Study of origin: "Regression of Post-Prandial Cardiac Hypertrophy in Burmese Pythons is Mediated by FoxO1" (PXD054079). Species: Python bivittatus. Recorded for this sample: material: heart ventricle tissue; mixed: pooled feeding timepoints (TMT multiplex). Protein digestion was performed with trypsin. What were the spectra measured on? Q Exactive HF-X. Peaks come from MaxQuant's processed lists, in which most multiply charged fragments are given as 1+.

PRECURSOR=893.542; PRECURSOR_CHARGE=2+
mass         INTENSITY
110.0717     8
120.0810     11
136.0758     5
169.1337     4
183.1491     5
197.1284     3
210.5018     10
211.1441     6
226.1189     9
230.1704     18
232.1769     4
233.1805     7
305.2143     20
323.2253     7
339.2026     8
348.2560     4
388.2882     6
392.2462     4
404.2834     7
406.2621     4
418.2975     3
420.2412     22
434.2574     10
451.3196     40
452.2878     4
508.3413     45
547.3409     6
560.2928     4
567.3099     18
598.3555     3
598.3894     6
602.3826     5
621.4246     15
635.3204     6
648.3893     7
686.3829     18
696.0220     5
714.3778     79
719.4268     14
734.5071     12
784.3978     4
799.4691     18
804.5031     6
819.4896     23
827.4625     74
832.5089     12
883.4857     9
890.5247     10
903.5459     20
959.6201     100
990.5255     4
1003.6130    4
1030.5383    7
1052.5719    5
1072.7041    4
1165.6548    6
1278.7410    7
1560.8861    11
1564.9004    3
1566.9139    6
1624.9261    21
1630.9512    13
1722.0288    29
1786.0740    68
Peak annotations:
451.3196  y1
508.3413  y2
621.4246  y3
734.5071  y4
959.6201  y6
1072.7041  y7
420.2412  b1
567.3099  b2
714.3778  b3
827.4625  b4
1052.5719  b6
1165.6548  b7
1278.7410  b8
392.2462  a1
686.3829  a3
799.4691  a4
1786.0740  prec
183.1491  int. IP-CO
211.1441  int. IP
226.1189  int. PQ
339.2026  int. IPQ
452.2878  int. IPQL
120.0810  F immonium
305.2143  tag ion
Best hit: [TMTpro]-DFFIPQLIGK[TMTpro]
Assignment confidence: 0.99
Could also be: none found
Modified residues: a TMTpro tag on the N-terminus and a TMTpro tag on K10; Explained intensity: 64%; Protein match: Large ribosomal subunit protein mL44 (MRPL44, A0A9F2N925); Organism: Python bivittatus; Stretches of unproven order: P5-Q6